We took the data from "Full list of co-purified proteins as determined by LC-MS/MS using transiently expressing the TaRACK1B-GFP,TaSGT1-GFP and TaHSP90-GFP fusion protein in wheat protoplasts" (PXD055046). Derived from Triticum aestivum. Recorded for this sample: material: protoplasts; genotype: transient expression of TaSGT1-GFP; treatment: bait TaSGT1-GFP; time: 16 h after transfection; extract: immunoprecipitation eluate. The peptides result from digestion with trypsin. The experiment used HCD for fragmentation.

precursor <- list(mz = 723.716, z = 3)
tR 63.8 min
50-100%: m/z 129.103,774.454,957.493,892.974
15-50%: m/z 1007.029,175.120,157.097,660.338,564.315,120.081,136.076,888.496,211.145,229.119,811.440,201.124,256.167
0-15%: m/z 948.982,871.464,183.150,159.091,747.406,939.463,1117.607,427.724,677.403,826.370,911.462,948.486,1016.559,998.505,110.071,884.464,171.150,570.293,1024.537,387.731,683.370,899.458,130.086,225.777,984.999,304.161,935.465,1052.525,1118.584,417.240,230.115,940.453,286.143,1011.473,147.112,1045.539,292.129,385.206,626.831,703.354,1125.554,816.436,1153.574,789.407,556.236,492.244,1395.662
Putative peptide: unassigned
Measured neutral mass: 2168.126 Da